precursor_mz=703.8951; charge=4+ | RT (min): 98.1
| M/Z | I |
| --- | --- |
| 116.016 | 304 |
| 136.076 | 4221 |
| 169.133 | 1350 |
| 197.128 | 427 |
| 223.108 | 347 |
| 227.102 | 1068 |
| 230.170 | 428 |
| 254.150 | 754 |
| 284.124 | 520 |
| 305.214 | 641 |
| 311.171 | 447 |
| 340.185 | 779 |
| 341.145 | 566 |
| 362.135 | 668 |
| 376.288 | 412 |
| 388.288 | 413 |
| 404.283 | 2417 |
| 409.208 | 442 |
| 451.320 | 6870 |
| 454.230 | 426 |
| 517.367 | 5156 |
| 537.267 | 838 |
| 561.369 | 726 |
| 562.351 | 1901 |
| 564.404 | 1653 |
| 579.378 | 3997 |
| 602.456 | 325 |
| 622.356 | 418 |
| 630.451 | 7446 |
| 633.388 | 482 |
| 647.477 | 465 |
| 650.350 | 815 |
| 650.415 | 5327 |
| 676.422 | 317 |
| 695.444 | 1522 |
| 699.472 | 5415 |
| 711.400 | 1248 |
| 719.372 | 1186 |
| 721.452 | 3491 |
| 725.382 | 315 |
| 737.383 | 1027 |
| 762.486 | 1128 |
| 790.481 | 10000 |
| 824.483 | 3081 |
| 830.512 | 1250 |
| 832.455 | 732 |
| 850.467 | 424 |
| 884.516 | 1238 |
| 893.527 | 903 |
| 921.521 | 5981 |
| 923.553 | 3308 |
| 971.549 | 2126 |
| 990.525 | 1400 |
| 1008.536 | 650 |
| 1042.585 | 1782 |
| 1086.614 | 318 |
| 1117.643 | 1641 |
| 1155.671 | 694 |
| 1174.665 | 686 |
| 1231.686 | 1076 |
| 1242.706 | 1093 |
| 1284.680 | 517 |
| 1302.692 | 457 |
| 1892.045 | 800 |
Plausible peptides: {"[TMTpro]-VLIC[Carbamidomethyl]MPVGGPELSLASYAAQK[TMTpro]": "very high, 99%"}
Error: -0.4 ppm
Matched intensity: 73%
From protein: Phosphatase and actin regulator 1 (Phactr1, P62024)
Protein positions: 245-265
Protein's organism: Rattus norvegicus
Annotation: {"136.08": "imm Y", "169.13": "int PV-CO", "197.13": "int PV", "227.10": "int PE", "254.15": "int PVG", "284.12": "int GPE", "305.21": "tag ion", "311.17": "int PVGG", "340.19": "int PEL", "341.15": "int GGPE", "376.29": "a1", "404.28": "b1", "451.32": "y1", "517.37": "b2", "537.27": "int PVGGPE", "561.37": "y2-H2O", "562.35": "y2-NH3", "579.38": "y2", "602.46": "a3", "630.45": "b3", "633.39": "y3-NH3", "650.42": "y3", "721.45": "y4", "762.49": "a4", "790.48": "b4", "884.52": "y5", "893.53": "a5", "921.52": "b5", "971.55": "y6", "1042.59": "y7", "1117.64": "b7", "1155.67": "y8", "1174.67": "b8", "1231.69": "b9", "1242.71": "y9", "1892.05": "y16"}

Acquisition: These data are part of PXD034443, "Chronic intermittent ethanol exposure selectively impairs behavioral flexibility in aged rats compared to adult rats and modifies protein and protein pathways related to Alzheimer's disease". The sample derives from Rattus norvegicus. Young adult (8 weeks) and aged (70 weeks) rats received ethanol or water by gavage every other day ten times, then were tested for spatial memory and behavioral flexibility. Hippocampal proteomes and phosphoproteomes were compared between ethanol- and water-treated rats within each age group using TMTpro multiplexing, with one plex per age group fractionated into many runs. The sample: material: hippocampus; time: young adult (8 weeks old at start); tmt mix: ethanol gavage and water gavage rats; fraction: 18. The digestion used trypsin. MS/MS acquired on Q Exactive HF.